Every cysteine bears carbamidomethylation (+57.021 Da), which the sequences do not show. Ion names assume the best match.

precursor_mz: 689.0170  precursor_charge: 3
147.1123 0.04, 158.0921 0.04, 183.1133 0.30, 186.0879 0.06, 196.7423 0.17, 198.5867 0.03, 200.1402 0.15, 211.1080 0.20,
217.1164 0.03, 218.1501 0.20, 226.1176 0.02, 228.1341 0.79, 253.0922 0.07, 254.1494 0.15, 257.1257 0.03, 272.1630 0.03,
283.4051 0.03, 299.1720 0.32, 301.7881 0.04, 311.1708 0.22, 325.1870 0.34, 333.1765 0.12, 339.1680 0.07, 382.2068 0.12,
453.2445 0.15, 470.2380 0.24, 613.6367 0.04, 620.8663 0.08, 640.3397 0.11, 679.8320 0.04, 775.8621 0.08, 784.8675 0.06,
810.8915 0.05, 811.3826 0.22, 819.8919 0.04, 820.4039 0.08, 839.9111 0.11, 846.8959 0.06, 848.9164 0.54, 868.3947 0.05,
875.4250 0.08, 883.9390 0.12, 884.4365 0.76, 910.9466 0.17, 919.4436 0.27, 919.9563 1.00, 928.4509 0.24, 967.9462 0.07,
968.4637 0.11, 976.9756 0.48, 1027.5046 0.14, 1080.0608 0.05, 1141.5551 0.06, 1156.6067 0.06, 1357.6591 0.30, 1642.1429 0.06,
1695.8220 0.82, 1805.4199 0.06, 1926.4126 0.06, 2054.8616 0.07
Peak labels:
y1 +K 147.1123
y2 +A 218.1501
y3 +D 333.1765
y4 +H 470.2380
y8 928.4509
y9 +V 1027.5046
y12 +SDK 1357.6591
y15^2 +D(-h2o)AI 819.8919
y16 +G 1695.8220
y17^2 +A 883.9390
y18^2 +A 919.4436
b2 +LN 228.1341
b3 +A 299.1720
y15-18^2 810.8915
y15-17^2 811.3826
y16-17^2 839.9111
y17-17^2 875.4250
y18-17^2 910.9466
y19-17^2 967.9462
b2-17 211.1080
a2 200.1402
int(NA-28) 158.0921
int(NA) 186.0879
int(HD) 253.0922
int(NAA) 257.1257
int(GD(-h2o)AI) 339.1680
Peptide call: LNAAGD(-h2o)AISDKVSENKHDAK [80%]
Neutral mass: 2064.029 Da

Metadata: Biological source: Sordaria macrospora. The sample: strain: R19027 (wild type); genotype: wild type; genome: PRJNA391581; material: mycelium; time: 7 days; medium: BMM liquid medium; method: trypsin digestion, pH 8. Digestion enzyme: trypsin.